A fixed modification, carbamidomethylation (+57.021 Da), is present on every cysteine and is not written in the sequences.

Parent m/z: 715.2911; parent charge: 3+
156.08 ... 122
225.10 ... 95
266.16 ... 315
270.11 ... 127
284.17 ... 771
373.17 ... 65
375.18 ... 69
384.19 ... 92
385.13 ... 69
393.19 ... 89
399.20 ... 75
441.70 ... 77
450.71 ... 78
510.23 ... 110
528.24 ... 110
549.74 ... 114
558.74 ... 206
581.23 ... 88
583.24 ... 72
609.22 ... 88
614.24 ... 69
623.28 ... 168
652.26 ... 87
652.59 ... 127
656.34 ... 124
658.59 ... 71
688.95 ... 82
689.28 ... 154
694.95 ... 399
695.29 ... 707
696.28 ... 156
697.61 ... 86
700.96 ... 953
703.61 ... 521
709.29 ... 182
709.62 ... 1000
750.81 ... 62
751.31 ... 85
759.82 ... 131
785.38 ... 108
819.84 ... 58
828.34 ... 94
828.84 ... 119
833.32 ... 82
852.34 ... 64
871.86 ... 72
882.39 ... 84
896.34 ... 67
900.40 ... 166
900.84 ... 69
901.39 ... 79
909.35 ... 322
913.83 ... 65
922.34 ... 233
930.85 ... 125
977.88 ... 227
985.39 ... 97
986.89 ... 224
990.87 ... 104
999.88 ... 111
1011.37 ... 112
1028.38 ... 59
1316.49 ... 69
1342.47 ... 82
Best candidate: (carb)-KDDSHSAEDSEDEKEDHK
Estimated confidence: almost certain
Other possibilities: none found
Elemental formula: C83H126N26O41
Monoisotopic mass: 2142.8574 Da
Explained intensity: 55%
Cleavages seen: 11 of 17
From protein: Nuclear ubiquitous casein and cyclin-dependent kinase substrate 1 (NUCKS1, Q9H1E3)
Residues: 70-87
Protein's organism: Homo sapiens
Measured neutral mass: 2142.851 Da
Residues the ladder does not order: S6-D9, S10-E11, H17-K18
Peaks accounted for:
156.08 ... 122 <unknown>
225.10 ... 95 <internal SH>
266.16 ... 315 <y2-H2O>
270.11 ... 127 <b2-NH3>
284.17 ... 771 <y2>
373.17 ... 65 <internal DEK>
375.18 ... 69 <unknown>
384.19 ... 92 <y6-H2O++>
385.13 ... 69 <b3-NH3>
393.19 ... 89 <y6++>
399.20 ... 75 <y3>
441.70 ... 77 <y7-H2O++>
450.71 ... 78 <y7++>
510.23 ... 110 <y4-H2O>
528.24 ... 110 <y4>
549.74 ... 114 <y9-H2O++>
558.74 ... 206 <y9++>
581.23 ... 88 <unknown>
583.24 ... 72 <unknown>
609.22 ... 88 <b5-NH3>
614.24 ... 69 <unknown>
623.28 ... 168 <unknown>
652.26 ... 87 <unknown>
652.59 ... 127 <unknown>
656.34 ... 124 <y5>
658.59 ... 71 <unknown>
688.95 ... 82 <unknown>
689.28 ... 154 <unknown>
694.95 ... 399 <unknown>
695.29 ... 707 <unknown>
696.28 ... 156 <unknown>
697.61 ... 86 <unknown>
700.96 ... 953 <unknown>
703.61 ... 521 <unknown>
709.29 ... 182 <p-H2O+++>
709.62 ... 1000 <p-NH3+++>
750.81 ... 62 <y13-H2O++>
751.31 ... 85 <y13-NH3++>
759.82 ... 131 <y13++>
785.38 ... 108 <y6>
819.84 ... 58 <y14-NH3++>
828.34 ... 94 <y14++>
828.84 ... 119 <y14++ 13C>
833.32 ... 82 <unknown>
852.34 ... 64 <unknown>
871.86 ... 72 <y15++>
882.39 ... 84 <y7-H2O>
896.34 ... 67 <b8-NH3>
900.40 ... 166 <y7>
900.84 ... 69 <unknown>
901.39 ... 79 <unknown>
909.35 ... 322 <unknown>
913.83 ... 65 <unknown>
922.34 ... 233 <b16-NH3++>
930.85 ... 125 <b16++>
977.88 ... 227 <y17-H2O++>
985.39 ... 97 <unknown>
986.89 ... 224 <y17++>
990.87 ... 104 <b17-NH3++>
999.88 ... 111 <unknown>
1011.37 ... 112 <b9-NH3>
1028.38 ... 59 <b9>
1316.49 ... 69 <unknown>
1342.47 ... 82 <b12-NH3>

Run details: The sample comes from Homo sapiens. Allele-specific transcription factor binding at colorectal cancer risk SNPs was mapped by DNA pulldown of nuclear extracts from colorectal cancer cell lines with reference or alternate allele oligonucleotides, followed by quantitative proteomics. The design compares the two alleles of each SNP, with rs1800734 studied in most depth across three cell lines. Sample conditions: strain: LoVo. Peptides were produced with trypsin as the protease. MS2 fragmentation method: HCD.